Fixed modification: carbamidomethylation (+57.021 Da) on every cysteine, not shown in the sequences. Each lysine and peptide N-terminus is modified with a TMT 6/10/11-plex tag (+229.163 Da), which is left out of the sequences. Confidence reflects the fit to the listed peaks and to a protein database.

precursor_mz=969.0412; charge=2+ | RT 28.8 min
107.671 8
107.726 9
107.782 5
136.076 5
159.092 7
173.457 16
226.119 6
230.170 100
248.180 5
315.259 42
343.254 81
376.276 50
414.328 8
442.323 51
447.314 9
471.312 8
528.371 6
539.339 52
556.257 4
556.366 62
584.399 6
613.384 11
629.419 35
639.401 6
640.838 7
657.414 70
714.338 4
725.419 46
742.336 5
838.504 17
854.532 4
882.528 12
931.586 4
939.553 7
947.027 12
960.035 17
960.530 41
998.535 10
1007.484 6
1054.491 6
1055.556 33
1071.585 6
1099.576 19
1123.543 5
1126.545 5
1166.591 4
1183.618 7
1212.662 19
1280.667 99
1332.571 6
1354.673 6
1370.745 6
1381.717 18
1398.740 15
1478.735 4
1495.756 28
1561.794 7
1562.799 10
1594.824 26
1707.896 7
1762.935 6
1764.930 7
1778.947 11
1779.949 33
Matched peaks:
mz,ion
376.276,y1+ +K
539.339,y2+ +Y
725.419,y3+ +W
838.504,y4+ +L
998.535,y5+ +C
1055.556,y6+ +G
1183.618,y7+ +Q
1280.667,y8+ +P
640.838,y8++
1381.717,y9+ +T
1495.756,y10+ +N
1594.824,y11+ +V
343.254,b1+ +I
442.323,b2+ +V
556.366,b3+ +N
657.414,b4+ +T
882.528,b6+ +PQ
939.553,b7+ +G
1099.576,b8+ +C
1212.662,b9+ +L
1398.740,b10+ +W
1561.794,b11+ +Y
1166.591,y7-NH3+
1478.735,y10-NH3+
639.401,b4-H2O+
315.259,a1+
414.328,a2+
528.371,a3+
629.419,a4+
854.532,a6+
1071.585,a8+
1370.745,a10+
960.035,precursor-H2O++
960.530,precursor-NH3++
226.119,PQ internal
556.257,PQGCL internal
742.336,PQGCLW internal
136.076,immonium Y
159.092,immonium W
230.170,intact tag
1562.799,b11+ 13C
Proposed sequence: IVNTPQGCLWYK, probability 0.99
Modifications: only the fixed ones; Elemental formula: C84[13C]8H143N19[15N]2O22S; Monoisotopic mass: 1936.0646 Da; Precursor mass error: +1.7 ppm; Backbone bonds with an ion: 11 of 11; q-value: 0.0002; Protein's organism: Homo sapiens; Stretches of unproven order: none

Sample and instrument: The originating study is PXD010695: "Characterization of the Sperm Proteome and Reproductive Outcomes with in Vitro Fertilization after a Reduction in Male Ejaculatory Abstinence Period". Origin (species): Homo sapiens. Sample details: material: sperm from semen; clinical group: normal. Cleaved with trypsin. Instrument used: Orbitrap Fusion. Fragmentation used: HCD.